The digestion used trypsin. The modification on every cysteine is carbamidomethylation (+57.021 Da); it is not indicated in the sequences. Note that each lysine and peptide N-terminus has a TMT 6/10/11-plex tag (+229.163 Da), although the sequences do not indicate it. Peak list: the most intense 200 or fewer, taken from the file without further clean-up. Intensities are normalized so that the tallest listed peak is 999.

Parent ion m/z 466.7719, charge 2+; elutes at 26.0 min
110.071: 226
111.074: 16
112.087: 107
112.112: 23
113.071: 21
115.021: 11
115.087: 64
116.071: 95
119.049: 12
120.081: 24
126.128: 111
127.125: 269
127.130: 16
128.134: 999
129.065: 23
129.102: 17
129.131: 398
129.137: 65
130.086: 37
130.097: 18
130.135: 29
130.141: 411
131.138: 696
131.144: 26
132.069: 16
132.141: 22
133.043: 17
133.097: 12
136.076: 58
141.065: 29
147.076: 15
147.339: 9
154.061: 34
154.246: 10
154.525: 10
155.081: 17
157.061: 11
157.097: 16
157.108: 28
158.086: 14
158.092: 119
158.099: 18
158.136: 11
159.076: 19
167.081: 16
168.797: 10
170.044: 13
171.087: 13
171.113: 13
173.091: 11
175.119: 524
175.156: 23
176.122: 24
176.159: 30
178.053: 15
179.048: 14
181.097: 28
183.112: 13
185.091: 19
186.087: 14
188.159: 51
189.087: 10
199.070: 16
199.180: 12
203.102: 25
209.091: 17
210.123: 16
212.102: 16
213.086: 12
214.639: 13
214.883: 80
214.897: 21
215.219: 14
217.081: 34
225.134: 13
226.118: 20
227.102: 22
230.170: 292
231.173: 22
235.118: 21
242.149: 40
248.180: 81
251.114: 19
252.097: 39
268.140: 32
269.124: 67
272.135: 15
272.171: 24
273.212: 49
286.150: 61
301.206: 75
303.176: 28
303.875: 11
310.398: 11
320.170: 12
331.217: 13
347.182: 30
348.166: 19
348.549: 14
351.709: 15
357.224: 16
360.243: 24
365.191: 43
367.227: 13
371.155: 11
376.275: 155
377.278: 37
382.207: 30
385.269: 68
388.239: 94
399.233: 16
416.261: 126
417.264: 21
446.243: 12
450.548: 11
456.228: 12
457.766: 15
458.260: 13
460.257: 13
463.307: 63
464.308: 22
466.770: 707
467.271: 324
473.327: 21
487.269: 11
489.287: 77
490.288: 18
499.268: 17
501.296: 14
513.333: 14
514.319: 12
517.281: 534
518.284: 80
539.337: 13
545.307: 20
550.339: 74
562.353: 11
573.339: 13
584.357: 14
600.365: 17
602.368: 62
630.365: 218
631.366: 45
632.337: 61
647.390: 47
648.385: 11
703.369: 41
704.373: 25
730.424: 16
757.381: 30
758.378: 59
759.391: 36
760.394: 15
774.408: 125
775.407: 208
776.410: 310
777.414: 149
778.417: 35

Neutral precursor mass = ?
931.529 Da, which is the difference m/z − 1.00728 multiplied by 2.

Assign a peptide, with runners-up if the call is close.
#1 ASELGAR [90%]

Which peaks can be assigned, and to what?
112.087 immonium R-NH3; 126.128 tag reporter; 127.125 tag reporter; 127.130 tag reporter; 128.134 tag reporter; 129.131 tag reporter; 129.137 tag reporter; 130.135 tag reporter; 130.141 tag reporter; 131.138 tag reporter; 131.144 tag reporter; 132.141 tag reporter M+1; 157.108 y_1-H2O; 158.092 y_1-NH3; 175.119 y_1; 176.122 y_1 M+1; 230.170 tag ion; 231.173 tag ion M+1; 242.149 internal LGA; 273.212 a_1; 286.150 y_3-NH3; 301.206 b_1; 303.176 y_3; 360.243 a_2; 388.239 b_2; 399.233 y_4-NH3; 416.261 y_4; 417.264 y_4 M+1; 457.766 precursor-H2O^2+; 458.260 precursor-NH3^2+; 466.770 precursor^2+; 467.271 precursor^2+ M+1; 489.287 a_3; 490.288 a_3 M+1; 499.268 b_3-H2O; 517.281 b_3; 518.284 b_3 M+1; 545.307 y_5; 602.368 a_4; 630.365 b_4; 631.366 b_4 M+1; 632.337 y_6

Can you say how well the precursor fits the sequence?
Error +0.3 ppm vs. calculated m/z 466.7718.

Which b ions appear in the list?
b1, b2, b3 and b4.

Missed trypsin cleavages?
Zero missed sites.